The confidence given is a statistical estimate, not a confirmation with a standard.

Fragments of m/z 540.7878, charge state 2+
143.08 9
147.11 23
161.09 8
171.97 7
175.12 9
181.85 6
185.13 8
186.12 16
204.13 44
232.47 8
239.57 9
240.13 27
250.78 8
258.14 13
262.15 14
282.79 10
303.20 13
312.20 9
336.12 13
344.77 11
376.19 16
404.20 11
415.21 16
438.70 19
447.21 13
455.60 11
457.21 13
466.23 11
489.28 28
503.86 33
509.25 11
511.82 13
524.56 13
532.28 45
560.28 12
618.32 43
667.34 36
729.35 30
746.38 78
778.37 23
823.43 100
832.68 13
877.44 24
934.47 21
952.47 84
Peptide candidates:
1. KEGVSYNVGK - 0.99
Molecular formula: C47H77N13O16; Matched intensity: 48%; Bonds covered: 6 of 9; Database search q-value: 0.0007; Residues the ladder does not order: G3-V4, S5-N7
Peaks accounted for:
143.08 9 ?
147.11 23 y1
161.09 8 ?
171.97 7 ?
175.12 9 ?
181.85 6 ?
185.13 8 ?
186.12 16 y2-H2O
204.13 44 y2
232.47 8 ?
239.57 9 ?
240.13 27 b2-H2O
250.78 8 ?
258.14 13 b2
262.15 14 ?
282.79 10 ?
303.20 13 y3
312.20 9 ?
336.12 13 ?
344.77 11 ?
376.19 16 ?
404.20 11 ?
415.21 16 ?
438.70 19 ?
447.21 13 ?
455.60 11 ?
457.21 13 ?
466.23 11 ?
489.28 28 ?
503.86 33 ?
509.25 11 ?
511.82 13 ?
524.56 13 ?
532.28 45 p-NH3++
560.28 12 ?
618.32 43 ?
667.34 36 y6
729.35 30 ?
746.38 78 ?
778.37 23 b7
823.43 100 y8
832.68 13 ?
877.44 24 b8
934.47 21 b9
952.47 84 y9
Likely co-fragmented peptide: STM(ox)QELNSR (2+, m/z 541.25): y1 175.12, y2 262.15, b3 336.12, y3 376.19, y4 489.28, y5 618.32, y6 746.38

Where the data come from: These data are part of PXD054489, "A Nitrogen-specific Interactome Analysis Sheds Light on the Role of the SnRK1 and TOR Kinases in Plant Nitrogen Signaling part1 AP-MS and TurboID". The specimen is from Arabidopsis thaliana. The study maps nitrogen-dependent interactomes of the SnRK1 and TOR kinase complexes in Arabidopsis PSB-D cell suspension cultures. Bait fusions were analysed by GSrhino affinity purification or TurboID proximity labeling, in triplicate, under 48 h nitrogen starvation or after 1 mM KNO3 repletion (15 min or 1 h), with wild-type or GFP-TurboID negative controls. Conditions of this sample: strain: PSB-D cell culture; material: cell suspension culture cells. Digestion: trypsin. Analysis was carried out on Q Exactive.